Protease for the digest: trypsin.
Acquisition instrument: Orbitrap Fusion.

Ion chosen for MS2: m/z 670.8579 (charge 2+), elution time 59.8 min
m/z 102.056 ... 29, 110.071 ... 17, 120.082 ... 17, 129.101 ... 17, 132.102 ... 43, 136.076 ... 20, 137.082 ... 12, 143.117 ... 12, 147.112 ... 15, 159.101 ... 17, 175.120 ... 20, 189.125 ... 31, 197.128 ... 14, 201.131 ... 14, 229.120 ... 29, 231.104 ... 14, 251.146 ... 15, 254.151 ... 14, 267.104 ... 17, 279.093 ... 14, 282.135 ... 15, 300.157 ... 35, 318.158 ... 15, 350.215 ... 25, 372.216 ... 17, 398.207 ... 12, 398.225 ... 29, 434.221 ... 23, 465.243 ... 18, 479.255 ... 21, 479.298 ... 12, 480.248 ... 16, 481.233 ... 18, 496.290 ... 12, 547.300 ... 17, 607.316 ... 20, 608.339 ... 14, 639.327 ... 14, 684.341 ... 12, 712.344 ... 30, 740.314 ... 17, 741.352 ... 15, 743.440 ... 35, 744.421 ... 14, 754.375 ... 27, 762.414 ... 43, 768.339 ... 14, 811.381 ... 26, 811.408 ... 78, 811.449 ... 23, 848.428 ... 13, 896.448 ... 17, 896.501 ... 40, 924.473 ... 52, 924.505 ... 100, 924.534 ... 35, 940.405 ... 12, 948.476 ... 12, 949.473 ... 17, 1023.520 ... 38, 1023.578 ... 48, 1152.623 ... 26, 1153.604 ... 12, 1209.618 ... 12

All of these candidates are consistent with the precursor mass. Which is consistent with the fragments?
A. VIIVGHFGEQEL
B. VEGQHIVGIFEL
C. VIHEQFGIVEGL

C, which is VIHEQFGIVEGL. The b and y ion matches total 2 for A, 3 for B and 11 for C.

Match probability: 99%
Fragment annotation:
| m/z | ion |
|---|---|
| 102.056 | imm E |
| 110.071 | imm H |
| 120.082 | imm F |
| 132.102 | y1 |
| 189.125 | y2 |
| 300.157 | y3-H2O |
| 350.215 | b3 |
| 479.255 | b4 |
| 607.316 | b5 |
| 754.375 | b6 |
| 811.408 | b7 |
| 896.501 | a8 |
| 924.505 | b8 |
| 1023.578 | b9 |
| 1152.623 | b10 |
| 1209.618 | b11 |